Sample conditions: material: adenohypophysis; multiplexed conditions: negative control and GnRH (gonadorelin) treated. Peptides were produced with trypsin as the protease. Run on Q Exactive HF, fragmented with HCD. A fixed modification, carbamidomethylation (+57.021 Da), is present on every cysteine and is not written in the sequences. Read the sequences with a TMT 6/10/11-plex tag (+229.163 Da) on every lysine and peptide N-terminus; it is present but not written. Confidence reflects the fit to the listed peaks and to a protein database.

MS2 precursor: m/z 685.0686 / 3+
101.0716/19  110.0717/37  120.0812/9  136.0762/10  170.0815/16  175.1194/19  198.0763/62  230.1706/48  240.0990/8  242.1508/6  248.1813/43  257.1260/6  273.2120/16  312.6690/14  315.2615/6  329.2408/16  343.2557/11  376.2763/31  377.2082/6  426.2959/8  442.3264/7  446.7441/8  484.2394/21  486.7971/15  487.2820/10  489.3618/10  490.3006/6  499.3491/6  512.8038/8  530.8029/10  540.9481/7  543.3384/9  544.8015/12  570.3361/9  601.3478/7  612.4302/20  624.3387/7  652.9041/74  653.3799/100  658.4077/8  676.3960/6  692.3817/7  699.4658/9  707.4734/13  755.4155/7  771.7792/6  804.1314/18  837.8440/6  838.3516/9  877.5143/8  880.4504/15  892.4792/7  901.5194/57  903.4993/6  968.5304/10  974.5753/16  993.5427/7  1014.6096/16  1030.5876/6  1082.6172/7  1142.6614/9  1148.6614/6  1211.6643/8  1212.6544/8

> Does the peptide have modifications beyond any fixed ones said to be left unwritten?
Negative.

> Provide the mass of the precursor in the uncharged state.
The calculation (m/z − 1.00728) × 3 returns 2052.184 Da.

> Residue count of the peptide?
Residues: 14.

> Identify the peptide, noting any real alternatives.
- VPPAIHQLYLDSNK - 0.99

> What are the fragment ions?
cleaved tag	230.17
Imm-H	110.07
y_1	376.28
Imm-Q	101.07
b_1	329.24
b_7²⁺	486.80
b_5	707.47
y_6	968.53
Imm-Y	136.08
b_8²⁺	543.34
b_2	426.30
y_4	692.38

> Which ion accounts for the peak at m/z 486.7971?
m/z 486.7971: b_7²⁺, the first 7 residues (VPPAIHQ), charge 2+.

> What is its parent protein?
Prolargin (Prelp, Q9EQP5), residues 235 to 248.

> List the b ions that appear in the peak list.
b1, b2, b5, b7 and b8.

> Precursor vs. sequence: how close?
From the calculated m/z, 685.0664, an error of +3.2 ppm follows.